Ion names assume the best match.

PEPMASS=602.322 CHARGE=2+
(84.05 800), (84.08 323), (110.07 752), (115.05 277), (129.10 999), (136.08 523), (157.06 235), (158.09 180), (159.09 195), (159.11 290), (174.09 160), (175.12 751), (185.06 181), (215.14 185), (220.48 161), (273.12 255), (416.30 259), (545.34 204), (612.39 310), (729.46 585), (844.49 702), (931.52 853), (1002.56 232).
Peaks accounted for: y1 175.12, y3 416.30, y4 545.34, y6 729.46, y7 844.49, y8 931.52, y9 1002.56, b3 273.12, y1-17 158.09, b2-17 185.06, a2 174.09, E-18 immonium 84.05, K-17 immonium 84.08
Peptide matches:
1) SNASDALEKLR (almost certain)
Mods: none
Molecular formula: C49H86N16O19
Monoisotopic mass: 1202.6255 Da
Explained intensity: 58%
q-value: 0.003
From protein: Heat shock protein 75 kDa, mitochondrial (TRAP1, Q12931)
Organism: Homo sapiens
Neutral mass: 1202.629 Da
Cleavage: one end was not made by the enzyme
Order not shown by the fragments: S1-N2, A6-L7, K9-L10

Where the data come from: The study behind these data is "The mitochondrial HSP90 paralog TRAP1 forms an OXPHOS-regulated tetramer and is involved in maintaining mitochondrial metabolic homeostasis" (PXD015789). The sample under study is from Homo sapiens. Sample conditions: strain: HEK293T; material: mitochondrial lysate pull-down; treatment: bait: TRAP1 wild type. The peptides result from digestion with trypsin. These are HCD spectra acquired on Q Exactive.